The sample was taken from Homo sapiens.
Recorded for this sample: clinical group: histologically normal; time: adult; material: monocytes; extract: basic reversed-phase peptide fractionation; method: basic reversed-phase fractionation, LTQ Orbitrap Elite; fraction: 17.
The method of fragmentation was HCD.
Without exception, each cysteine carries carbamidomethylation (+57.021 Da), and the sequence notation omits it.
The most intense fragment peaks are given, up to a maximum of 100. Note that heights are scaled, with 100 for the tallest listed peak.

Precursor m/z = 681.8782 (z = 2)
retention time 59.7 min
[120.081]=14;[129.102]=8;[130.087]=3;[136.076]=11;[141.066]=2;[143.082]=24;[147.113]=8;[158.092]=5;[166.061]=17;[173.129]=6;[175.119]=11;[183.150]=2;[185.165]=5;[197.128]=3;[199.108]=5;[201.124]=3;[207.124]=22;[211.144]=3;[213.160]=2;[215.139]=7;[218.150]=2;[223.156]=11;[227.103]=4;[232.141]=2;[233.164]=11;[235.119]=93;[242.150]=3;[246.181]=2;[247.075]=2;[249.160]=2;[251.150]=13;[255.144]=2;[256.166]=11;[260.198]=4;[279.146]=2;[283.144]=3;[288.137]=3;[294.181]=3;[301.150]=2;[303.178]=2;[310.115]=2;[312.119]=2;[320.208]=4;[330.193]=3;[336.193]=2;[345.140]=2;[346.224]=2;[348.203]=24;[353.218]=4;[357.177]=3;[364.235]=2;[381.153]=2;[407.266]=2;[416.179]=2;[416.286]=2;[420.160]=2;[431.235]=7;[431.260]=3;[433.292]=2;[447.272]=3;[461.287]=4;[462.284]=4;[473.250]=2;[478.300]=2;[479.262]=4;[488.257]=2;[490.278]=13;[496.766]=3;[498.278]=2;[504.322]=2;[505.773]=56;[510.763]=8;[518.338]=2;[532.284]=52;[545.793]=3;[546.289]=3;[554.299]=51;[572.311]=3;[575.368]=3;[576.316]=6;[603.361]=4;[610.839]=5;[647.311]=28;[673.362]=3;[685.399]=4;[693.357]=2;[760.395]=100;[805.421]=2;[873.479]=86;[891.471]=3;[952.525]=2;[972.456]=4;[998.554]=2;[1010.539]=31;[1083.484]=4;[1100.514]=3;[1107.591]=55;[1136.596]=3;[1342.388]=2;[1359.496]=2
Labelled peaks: 175.119 y1+ | 232.141 y2+ | 303.178 y3+ | 431.235 y5+ | 532.284 y6+ | 647.311 y7+ | 760.395 y8+ | 873.479 y9+ | 1010.539 y10+ | 505.773 y10++ | 1107.591 y11+ | 554.299 y11++ | 610.839 y12++ | 143.082 b1+ | 256.166 b2+ | 353.218 b3+ | 490.278 b4+ | 603.361 b5+ | 158.092 y1-NH3+ | 496.766 y10-H2O++ | 462.284 a4+ | 575.368 a5+ | 673.362 p-NH3++ | 183.150 int. LP-CO | 207.124 int. PH-CO | 211.144 int. LP | 223.156 int. HI-CO | 235.119 int. PH | 251.150 int. HI | 301.150 int. TGAA | 345.140 int. DTGA | 348.203 int. LPH | 364.235 int. HIL | 461.287 int. LPHI | 479.262 int. HILD | 576.316 int. PHILD
Best candidate: [Carbamyl]-VLPHILDTGAAGR, very strong, 99%
PTMs: carbamylation on the N-terminus
Molecular formula: C59H99N19O18
Calculated mass: 1361.7415 Da
Error: +0.2 ppm
Explained intensity: 76%
From protein: Protein disulfide-isomerase A6 (PDIA6, Q15084)
Position in protein: 301-313
Species: Homo sapiens
Measured neutral mass: 1361.742 Da
Residues the ladder does not order: G9-A10